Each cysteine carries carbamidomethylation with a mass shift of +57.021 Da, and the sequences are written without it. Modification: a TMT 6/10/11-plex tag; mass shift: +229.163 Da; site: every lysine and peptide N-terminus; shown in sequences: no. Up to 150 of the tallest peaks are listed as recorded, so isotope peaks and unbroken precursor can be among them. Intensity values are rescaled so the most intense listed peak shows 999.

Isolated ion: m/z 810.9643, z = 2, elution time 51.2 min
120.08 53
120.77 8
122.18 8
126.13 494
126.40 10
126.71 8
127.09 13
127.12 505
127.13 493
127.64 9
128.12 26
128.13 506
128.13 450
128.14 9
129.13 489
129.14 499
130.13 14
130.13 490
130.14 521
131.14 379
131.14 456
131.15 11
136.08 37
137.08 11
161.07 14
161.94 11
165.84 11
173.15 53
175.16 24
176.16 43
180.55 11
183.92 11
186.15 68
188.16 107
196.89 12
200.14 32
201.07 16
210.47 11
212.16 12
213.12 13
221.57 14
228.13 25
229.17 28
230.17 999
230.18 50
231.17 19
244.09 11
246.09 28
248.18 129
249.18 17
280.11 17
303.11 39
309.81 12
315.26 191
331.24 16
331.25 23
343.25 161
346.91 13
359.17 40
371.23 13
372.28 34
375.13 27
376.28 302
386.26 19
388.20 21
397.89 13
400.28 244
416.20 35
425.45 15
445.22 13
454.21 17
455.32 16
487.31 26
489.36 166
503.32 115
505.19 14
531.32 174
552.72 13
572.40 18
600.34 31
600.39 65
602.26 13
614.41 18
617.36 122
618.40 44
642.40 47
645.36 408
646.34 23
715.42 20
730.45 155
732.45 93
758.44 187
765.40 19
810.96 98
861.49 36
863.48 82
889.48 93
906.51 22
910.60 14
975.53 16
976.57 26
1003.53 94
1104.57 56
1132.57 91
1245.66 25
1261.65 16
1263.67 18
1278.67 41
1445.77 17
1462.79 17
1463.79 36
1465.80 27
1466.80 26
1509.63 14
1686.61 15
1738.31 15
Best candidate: LGMNLMNELK, confident
PTMs: only the fixed ones
Formula: C65[13C]8H127N15[15N]2O19S2
Calculated monoisotopic mass: 1619.9145 Da
Intensity explained: 87%
Cleavages seen: 9 of 9
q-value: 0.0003
Protein: TPD52 like 1 (Tpd52l1, A0A8I6G8U7)
Observed mass: 1619.914 Da
Identified fragments:
376.28	y1
489.36	y2
618.40	y3
732.45	y4
863.48	y5
976.57	y6
1278.67	y9
343.25	b1
400.28	b2
531.32	b3
645.36	b4
758.44	b5
889.48	b6
1003.53	b7
1132.57	b8
1245.66	b9
600.39	y3-H2O
715.42	y4-NH3
1261.65	y9-NH3
315.26	a1
372.28	a2
503.32	a3
617.36	a4
730.45	a5
861.49	a6
975.53	a7
1104.57	a8
810.96	p++
200.14	internal-NL-CO
228.13	internal-NL
244.09	internal-NE
246.09	internal-MN
303.11	internal-GMN
359.17	internal-MNL
375.13	internal-MNE
416.20	internal-GMNL
230.17	intact tag
126.13	reporter
127.12	reporter
127.13	reporter
128.12	reporter
128.13	reporter
128.13	reporter
128.14	reporter
129.13	reporter
129.14	reporter
130.13	reporter
130.13	reporter
130.14	reporter
131.14	reporter
131.14	reporter
131.15	reporter
231.17	intact tag isotope

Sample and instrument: organism=Rattus norvegicus. Experimental condition: material: whole brain. The digesting enzyme was trypsin. MS/MS on Orbitrap Fusion, fragmentation by HCD.